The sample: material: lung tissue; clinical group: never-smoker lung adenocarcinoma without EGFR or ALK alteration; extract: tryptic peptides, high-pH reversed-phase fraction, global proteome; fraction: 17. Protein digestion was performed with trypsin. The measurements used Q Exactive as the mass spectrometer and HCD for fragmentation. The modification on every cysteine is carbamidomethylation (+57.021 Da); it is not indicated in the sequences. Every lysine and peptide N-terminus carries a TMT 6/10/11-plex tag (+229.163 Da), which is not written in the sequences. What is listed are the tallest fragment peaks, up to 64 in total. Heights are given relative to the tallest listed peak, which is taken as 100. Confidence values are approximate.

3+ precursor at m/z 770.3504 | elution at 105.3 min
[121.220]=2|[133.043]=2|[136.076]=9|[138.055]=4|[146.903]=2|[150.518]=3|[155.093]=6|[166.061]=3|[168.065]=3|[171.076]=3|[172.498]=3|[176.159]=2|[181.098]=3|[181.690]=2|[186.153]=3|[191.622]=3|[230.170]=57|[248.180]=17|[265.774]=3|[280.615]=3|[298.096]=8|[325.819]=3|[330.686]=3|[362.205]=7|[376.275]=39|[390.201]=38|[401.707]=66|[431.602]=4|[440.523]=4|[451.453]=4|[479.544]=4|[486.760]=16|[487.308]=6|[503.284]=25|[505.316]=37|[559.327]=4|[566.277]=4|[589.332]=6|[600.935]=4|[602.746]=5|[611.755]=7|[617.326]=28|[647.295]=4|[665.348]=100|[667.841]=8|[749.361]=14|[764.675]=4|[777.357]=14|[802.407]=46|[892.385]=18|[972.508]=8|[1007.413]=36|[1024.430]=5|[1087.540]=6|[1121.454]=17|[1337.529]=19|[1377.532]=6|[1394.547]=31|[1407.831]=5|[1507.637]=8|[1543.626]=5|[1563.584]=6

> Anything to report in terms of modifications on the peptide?
Yes; deamidation on N5.

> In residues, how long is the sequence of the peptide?
Peptide length = 15 residues.

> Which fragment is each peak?
376.275,y(1) +K
505.316,y(2) +E
665.348,y(3) +C
802.407,y(4) +H
401.707,y(4)++
972.508,y(6) +GI
486.760,y(6)++
1087.540,y(7) +D
390.201,b(1) +C
503.284,b(2) +L
617.326,b(3) +N
777.357,b(4) +C
892.385,b(5) +N[Deamidated]
1007.413,b(6) +D
1121.454,b(7) +N
1337.529,b(9) +TD
1394.547,b(10) +G
1507.637,b(11) +I
487.308,y(2)-H2O
1377.532,b(10)-NH3
362.205,a(1)
589.332,a(3)
749.361,a(4)
764.675,p-NH3+++
298.096,internal HC
133.043,imm. C(cam)
230.170,whole tag

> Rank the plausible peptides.
CLNCN[Deamidated]DNTDGIHCEK
Confidence: very high, 99%

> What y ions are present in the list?
y1, y2, y3, y4, y6 and y7.

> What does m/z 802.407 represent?
The m/z 802.407 peak is y(4), meaning the last 4 residues (HCEK), charge 1+.